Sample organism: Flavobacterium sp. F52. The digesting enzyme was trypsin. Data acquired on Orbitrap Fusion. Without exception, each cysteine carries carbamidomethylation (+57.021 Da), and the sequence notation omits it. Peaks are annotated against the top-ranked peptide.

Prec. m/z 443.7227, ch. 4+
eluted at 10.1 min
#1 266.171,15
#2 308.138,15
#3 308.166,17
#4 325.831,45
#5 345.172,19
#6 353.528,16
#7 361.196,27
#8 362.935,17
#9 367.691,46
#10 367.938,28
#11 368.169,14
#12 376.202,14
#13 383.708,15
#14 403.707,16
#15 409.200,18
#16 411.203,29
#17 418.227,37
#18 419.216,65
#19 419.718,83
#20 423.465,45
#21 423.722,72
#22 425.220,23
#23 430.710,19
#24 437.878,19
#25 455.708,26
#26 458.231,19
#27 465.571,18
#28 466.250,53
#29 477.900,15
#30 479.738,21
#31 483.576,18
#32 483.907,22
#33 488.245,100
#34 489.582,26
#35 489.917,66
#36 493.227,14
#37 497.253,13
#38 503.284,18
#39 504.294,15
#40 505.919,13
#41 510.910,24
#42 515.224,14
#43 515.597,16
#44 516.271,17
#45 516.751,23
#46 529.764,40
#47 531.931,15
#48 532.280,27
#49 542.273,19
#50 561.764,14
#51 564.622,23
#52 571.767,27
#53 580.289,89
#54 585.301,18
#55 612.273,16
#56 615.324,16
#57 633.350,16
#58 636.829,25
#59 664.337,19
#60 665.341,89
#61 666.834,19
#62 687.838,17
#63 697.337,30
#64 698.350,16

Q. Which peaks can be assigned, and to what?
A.
  325.831 y8 3+
  361.196 b3-H2O
  367.691 y6-NH3 2+
  376.202 y6 2+
  411.203 y7-NH3 2+
  418.227 b4-H2O
  419.718 y7 2+
  466.250 y4
  479.738 y8-NH3 2+
  488.245 y8 2+
  510.910 y13 3+
  529.764 y9-CH4SO 2+
  532.280 b5-NH3
  561.764 y9 2+
  665.341 y12-CH4SO 2+
  697.337 y12 2+

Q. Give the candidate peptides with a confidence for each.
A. QLHGLTM[+15.9949]HSERPGHR [near certain]

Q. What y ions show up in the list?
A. y4, y6, y7, y8, y9, y12 and y13.

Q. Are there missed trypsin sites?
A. Zero.

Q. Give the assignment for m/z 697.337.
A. The ion y12 2+ accounts for m/z 697.337: the last 12 residues (GLTMHSERPGHR), charge 2+.

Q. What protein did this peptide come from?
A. aldehyde dehydrogenase (NAD(+)) (SAMN02927916_3421, A0ABY0LYM7, Flavobacterium anhuiense), residues 136 to 150; the same sequence is also encoded elsewhere (other genes: 3).